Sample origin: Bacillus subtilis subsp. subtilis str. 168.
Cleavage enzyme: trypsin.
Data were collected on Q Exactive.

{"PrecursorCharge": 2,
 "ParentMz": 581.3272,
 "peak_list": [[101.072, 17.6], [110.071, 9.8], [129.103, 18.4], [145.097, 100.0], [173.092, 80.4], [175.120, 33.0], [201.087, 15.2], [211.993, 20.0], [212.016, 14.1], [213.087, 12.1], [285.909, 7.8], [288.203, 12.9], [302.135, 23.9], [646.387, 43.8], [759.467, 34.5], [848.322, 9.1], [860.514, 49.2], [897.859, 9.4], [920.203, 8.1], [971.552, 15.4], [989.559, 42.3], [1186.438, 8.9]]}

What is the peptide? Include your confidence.
TAETIETIKR
Certainty: confident, 99%

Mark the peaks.
a2 145.097, b2 173.092, y1 175.120, internal AE 201.087, b3 302.135, y5 646.387, y6 759.467, y7 860.514, y8-H2O 971.552, y8 989.559

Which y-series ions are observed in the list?
y1, y5, y6, y7 and y8.

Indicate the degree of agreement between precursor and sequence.
The computed m/z is 581.3273; the error is therefore -0.2 ppm.

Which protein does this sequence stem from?
Probable ATP-dependent helicase YpvA (ypvA, P50831), residues 478 to 487.